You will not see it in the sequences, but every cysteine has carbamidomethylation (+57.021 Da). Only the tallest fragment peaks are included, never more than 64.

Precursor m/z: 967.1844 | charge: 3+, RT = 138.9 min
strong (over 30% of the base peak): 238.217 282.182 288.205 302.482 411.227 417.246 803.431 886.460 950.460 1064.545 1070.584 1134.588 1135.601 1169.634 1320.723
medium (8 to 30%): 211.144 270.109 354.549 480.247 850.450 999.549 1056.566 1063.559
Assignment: LVSEGTLAGDILPIAESVAIM(+15.99)GTLDEIR, very likely, 90%
PTMs: oxidation on M21; Molecular formula: C126H215N31O44S; Theoretical neutral mass: 2898.5260 Da; Mass error: +1.9 ppm; Share of listed intensity explained: 69%; Cleavages seen: 8 of 27; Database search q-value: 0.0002
Ions assigned: 211.144 int LP | 282.182 b_3-H2O | 288.205 y_2 | 411.227 b_4-H2O | 417.246 y_3 | 803.431 y_7 | 950.460 y_8 | 999.549 y_9-CH4SO | 1056.566 b_11 | 1063.559 y_9 | 1070.584 y_10-CH4SO | 1134.588 y_10 | 1135.601 y_10 isotope | 1169.634 b_12

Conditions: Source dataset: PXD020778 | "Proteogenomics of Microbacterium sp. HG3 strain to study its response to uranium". The specimen is from Microbacterium sp. Sample conditions: strain: HG3. Proteins were subjected to digestion with trypsin. Recorded on Q Exactive HF.